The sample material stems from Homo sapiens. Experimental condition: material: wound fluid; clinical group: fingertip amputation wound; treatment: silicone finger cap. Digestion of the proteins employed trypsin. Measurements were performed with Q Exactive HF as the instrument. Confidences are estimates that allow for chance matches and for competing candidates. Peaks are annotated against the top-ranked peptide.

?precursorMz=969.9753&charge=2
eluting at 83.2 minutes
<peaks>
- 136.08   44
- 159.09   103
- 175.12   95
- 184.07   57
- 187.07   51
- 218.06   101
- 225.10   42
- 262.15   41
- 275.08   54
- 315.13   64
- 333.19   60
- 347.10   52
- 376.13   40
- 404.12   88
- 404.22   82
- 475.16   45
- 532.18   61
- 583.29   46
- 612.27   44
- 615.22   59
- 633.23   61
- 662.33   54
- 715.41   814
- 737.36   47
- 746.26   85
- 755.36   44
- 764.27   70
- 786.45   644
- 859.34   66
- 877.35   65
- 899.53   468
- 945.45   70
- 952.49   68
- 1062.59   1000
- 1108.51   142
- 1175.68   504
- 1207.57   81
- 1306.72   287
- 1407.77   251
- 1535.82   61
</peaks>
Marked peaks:
175.12,y1+ +R
262.15,y2+ +S
333.19,y3+ +A
404.22,y4+ +A
715.41,y7+ +PTL
786.45,y8+ +A
899.53,y9+ +L
1062.59,y10+ +Y
1175.68,y11+ +I
1306.72,y12+ +M
1407.77,y13+ +T
1535.82,y14+ +Q
218.06,b2+ +GC[Carbamidomethyl]
275.08,b3+ +G
404.12,b4+ +E
532.18,b5+ +Q
633.23,b6+ +T
764.27,b7+ +M
877.35,b8+ +I
615.22,b6-H2O+
746.26,b7-H2O+
859.34,b8-H2O+
376.13,a4+
187.07,int. GE
315.13,int. GEQ
347.10,int. C[Carbamidomethyl]GE
475.16,int. C[Carbamidomethyl]GEQ
136.08,immonium Y
First choice: GC[Carbamidomethyl]GEQTMIYLAPTLAASR
Reliability: very high
Also possible: none
Modified residues: carbamidomethylation on C2; Molecular formula: C82H135N23O27S2; Precursor error: +1.1 ppm; Matched intensity: 87%; Backbone bonds with an ion: 14 of 17; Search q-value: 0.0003; Order taken from the database: G1-C2, P12-L14